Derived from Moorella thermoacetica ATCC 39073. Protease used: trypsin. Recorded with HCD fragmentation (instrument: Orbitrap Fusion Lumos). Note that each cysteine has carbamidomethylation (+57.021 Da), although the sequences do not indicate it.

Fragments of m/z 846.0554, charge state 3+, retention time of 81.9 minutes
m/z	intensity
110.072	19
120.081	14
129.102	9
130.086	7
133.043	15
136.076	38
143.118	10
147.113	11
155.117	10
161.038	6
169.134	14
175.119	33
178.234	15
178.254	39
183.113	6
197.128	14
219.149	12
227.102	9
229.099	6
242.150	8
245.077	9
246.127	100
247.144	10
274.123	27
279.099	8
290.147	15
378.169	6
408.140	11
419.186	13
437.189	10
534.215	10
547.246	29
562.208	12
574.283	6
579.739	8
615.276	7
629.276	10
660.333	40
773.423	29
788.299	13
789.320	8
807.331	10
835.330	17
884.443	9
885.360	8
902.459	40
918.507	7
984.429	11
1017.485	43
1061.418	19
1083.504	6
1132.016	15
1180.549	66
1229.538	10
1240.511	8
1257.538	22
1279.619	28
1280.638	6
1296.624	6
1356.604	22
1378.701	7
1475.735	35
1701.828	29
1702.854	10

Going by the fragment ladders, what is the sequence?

The precursor sits at m/z 846.0554 with charge 3+, so the neutral mass is 2535.144 Da.

We read the y series from the C-terminus, starting from water plus a proton (19.018):
y1 175.119: +156.101 = R
y2 290.147: +115.028 = D
y3 419.186: +129.039 = E
y4 547.246: +128.060 = Q
y5 660.333: +113.087 = L/I
y6 773.423: +113.090 = L/I
y7 902.459: +129.036 = E
y8 1017.485: +115.026 = D
y9 1180.549: +163.064 = Y
y10 1279.619: +99.070 = V
y11 1378.701: +99.082 = V
y12 1475.735: +97.034 = P
y14 1701.828: +226.093 = a gap that fits E + P (order open)
Final y -> MH+: 834.32 = an unresolved gap

Beginning at a proton (1.007), read the b ions from the N-terminus:
b2 274.123: +273.116 = a gap that fits C(+57.02) + L/I, or S + W (order open)
b3 437.189: +163.066 = Y
b? 835.330: +398.141 = an unresolved gap
b? 1061.418: +226.088 = a gap that fits E + P (order open)
b? 1257.538: +196.120 = a gap that fits P + V (order open)
b? 1356.604: +99.066 = V

Putting the steps together: <273.116>Y<398.141><226.088>PVVYDELLQEDR. This is not a full sequence. L = Leu or Ile.

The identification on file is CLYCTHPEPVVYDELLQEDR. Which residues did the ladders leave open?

Gap 273.116 -> C[Carbamidomethyl]L (273.115)
Gap 398.141 -> C[Carbamidomethyl]TH (398.137)
Gap 226.088 -> PE (226.095)
Whole peptide: calculated 2535.141 Da, measured 2535.144.

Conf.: high, 99%
Matched peaks:
110.072	immonium H
133.043	a1
136.076	immonium Y
169.134	internal PV-CO
175.119	y1
197.128	internal PV
227.102	internal PE
242.150	internal LQ
245.077	internal DE
246.127	a2
274.123	b2
279.099	internal YD
290.147	y2
408.140	internal YDE
419.186	y3
437.189	b3
547.246	y4
562.208	internal YCTH
579.739	b9++
629.276	b10++
660.333	y5
773.423	y6
807.331	a6
835.330	b6
884.443	y7-H2O
902.459	y7
1017.485	y8
1061.418	b8
1132.016	y18++
1180.549	y9
1229.538	a10
1257.538	b10
1279.619	y10
1356.604	b11
1378.701	y11
1475.735	y12
1701.828	y14